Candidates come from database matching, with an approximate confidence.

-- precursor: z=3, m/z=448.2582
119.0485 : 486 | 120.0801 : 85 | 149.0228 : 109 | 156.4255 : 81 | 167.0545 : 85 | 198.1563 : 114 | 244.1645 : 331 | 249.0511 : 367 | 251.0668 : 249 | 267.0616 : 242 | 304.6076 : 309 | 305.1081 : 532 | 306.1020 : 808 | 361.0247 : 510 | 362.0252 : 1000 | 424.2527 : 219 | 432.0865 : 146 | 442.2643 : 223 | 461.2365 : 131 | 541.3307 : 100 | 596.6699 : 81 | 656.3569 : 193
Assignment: FLAELLDVPTPK
Reliability: probable, 90%
Other contenders: n/a
Calculated mass: 1341.7544 Da
Precursor mass error: -1.2 ppm
Share of listed intensity explained: 20%
Bonds covered: 5 of 11
Taxon: Mycolicibacterium smegmatis
Measured neutral mass: 1341.753 Da
Residues whose order the peaks leave open: F1-E4, P9-T10, P11-K12
Ion assignments: 120.0801 (imm(F)), 244.1645 (y2), 424.2527 (y4-H2O), 442.2643 (y4), 461.2365 (b4), 541.3307 (y5), 656.3569 (y6)

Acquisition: The origin of the sample is Mycolicibacterium smegmatis. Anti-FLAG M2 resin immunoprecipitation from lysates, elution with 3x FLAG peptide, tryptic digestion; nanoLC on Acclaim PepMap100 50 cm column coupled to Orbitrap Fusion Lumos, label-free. Sample conditions: material: cells; genotype: CarD-FLAG; treatment: anhydrotetracycline induction; dose: 1 ng/mL anhydrotetracycline; time: exponential phase (6 h); medium: Middlebrook 7H9 with 0.2% glycerol and 0.05% Tween 80; extract: anti-FLAG immunoprecipitation eluate. Digestion protease: trypsin. Precursors were fragmented using HCD; instrument: Orbitrap Fusion Lumos.